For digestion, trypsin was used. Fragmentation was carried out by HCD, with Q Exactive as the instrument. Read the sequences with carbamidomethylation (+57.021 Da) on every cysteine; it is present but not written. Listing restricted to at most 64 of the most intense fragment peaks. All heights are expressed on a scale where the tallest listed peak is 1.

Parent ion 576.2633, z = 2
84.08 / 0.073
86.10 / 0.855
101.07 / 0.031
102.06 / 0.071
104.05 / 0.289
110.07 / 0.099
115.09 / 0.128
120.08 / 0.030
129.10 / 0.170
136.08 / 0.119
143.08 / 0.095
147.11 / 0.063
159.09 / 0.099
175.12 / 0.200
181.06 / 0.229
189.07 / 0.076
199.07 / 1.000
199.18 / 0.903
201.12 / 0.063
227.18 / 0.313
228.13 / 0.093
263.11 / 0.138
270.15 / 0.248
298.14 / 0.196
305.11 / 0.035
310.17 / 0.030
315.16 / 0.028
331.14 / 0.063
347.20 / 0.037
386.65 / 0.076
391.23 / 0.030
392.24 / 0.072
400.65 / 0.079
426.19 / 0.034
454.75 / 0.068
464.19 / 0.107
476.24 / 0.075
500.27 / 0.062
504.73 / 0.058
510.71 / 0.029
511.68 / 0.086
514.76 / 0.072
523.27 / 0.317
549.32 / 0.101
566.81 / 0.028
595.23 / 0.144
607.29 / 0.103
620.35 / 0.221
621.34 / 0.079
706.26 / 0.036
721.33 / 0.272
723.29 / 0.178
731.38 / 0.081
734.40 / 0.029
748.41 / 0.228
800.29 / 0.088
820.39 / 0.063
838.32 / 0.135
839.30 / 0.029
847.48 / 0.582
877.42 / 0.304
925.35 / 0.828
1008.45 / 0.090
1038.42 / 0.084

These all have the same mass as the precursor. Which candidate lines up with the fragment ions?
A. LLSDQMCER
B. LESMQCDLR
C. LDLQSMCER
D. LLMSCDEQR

Option A: LLSDQMCER. The counts of b and y ions that match are 7 for A, 2 for B, 4 for C and 4 for D.

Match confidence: 0.99
Peaks accounted for: 175.12 -> y_1+, 464.19 -> y_3+, 595.23 -> y_4+, 723.29 -> y_5+, 838.32 -> y_6+, 925.35 -> y_7+, 227.18 -> b_2+, 706.26 -> y_5-NH3+, 510.71 -> y_8-H2O++, 199.18 -> a_2+, 86.10 -> Imm-L/I, 101.07 -> Imm-Q, 102.06 -> Imm-E, 104.05 -> Imm-M